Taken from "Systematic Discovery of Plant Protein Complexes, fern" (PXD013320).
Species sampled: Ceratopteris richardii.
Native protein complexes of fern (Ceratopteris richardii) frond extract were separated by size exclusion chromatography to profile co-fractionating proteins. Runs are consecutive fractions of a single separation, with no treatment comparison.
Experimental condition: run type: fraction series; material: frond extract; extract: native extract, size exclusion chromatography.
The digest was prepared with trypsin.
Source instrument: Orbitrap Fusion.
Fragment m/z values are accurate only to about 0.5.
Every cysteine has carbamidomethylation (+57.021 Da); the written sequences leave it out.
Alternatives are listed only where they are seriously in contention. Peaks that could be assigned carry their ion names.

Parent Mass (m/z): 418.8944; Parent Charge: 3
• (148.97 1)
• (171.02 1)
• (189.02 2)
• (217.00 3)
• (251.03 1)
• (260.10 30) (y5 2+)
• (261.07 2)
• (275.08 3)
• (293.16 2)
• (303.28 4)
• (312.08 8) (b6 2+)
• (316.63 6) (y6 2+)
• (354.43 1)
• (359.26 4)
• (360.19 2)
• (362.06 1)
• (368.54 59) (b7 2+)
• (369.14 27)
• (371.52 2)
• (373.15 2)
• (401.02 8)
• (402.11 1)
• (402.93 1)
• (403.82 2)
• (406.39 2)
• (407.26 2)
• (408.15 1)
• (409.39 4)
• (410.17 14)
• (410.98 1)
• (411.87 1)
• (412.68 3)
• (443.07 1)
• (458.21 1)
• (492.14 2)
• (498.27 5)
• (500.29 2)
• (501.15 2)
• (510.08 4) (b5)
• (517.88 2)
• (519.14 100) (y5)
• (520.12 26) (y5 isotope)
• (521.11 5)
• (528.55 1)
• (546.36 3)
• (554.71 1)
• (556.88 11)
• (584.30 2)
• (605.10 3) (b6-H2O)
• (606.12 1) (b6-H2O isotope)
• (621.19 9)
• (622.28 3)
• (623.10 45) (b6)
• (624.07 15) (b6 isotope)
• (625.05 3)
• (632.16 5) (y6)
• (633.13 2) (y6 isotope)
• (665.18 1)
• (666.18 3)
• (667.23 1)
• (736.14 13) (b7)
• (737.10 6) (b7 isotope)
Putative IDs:
* HDVASLLPSSTK (prob. 90%)
Mods: none
Share of listed intensity explained: 67%